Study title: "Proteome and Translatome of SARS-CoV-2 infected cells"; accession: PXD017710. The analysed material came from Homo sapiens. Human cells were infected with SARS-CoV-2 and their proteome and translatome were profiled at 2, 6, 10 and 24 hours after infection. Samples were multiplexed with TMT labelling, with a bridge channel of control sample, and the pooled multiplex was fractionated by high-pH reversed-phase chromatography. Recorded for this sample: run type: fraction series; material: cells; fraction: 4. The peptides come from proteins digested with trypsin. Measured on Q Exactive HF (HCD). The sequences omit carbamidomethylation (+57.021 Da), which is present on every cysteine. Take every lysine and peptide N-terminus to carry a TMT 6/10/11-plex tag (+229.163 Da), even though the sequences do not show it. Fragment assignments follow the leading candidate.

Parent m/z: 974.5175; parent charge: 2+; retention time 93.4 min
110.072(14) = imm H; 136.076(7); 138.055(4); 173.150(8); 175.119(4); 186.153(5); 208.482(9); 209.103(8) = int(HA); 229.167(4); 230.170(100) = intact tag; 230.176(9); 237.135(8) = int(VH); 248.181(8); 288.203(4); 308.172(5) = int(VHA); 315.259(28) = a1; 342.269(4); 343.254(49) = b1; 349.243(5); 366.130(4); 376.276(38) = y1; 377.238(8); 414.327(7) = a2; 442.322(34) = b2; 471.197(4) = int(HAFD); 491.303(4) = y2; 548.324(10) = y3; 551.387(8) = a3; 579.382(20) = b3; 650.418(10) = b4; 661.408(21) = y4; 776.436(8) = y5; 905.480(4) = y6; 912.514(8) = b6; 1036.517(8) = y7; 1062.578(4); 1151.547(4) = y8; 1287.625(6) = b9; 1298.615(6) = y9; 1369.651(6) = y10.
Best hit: IVHAFDMEDLGDK
Est. probability: 99%
Theoretical neutral mass: 1947.0177 Da
Error: +1.4 ppm
Protein: CDGSH iron-sulfur domain-containing protein 1 (CISD1, Q9NZ45)
Species: Homo sapiens
Residues whose order the peaks leave open: none